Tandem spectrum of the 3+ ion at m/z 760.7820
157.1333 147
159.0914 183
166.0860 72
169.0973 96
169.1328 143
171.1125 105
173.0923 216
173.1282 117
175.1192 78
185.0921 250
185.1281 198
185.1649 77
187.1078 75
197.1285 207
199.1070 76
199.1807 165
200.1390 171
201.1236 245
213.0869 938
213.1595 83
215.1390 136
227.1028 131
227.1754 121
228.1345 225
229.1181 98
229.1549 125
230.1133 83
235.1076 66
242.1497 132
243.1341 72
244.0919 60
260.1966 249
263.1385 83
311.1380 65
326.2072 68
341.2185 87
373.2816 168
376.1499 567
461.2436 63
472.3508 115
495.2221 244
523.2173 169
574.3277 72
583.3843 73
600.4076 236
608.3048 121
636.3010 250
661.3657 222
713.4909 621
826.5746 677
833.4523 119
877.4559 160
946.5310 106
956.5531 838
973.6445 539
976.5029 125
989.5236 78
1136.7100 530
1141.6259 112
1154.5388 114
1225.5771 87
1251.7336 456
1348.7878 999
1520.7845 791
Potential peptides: {"ALLSSLSGALLLNAPVVSITQGR": "very likely, 90%"}
Chemical formula: C101H178N28O31; Theoretical neutral mass: 2279.3213 Da; Error: +1.3 ppm; Explained intensity: 12%; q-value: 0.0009; Source protein: L-amino-acid oxidase (Il4i1, O09046); Location: 271-293; Organism: Mus musculus; Order not fixed by the main ion series: A1-L2, L3-L12, N13-A14, P15-V17, T20-G22
Peak assignments:
175.1192	y1
461.2436	y4
574.3277	y5
661.3657	y6
956.5531	y9
1141.6259	y11
185.1281	b2
157.1333	a2

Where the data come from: The sample is from Mus musculus. Islets (~100 per mouse) lysed in RIPA, ethanol-precipitated, reduced/alkylated (TCEP/CAA), trypsin digested; nanoLC on 50 cm C18 column, 180 min gradient, Q Exactive Plus, top-10 data-dependent HCD, triplicate injections. Experimental condition: strain: NOD; material: pancreatic islets. Cleavage enzyme: trypsin. Note that fragments of known charge are reported as if singly charged.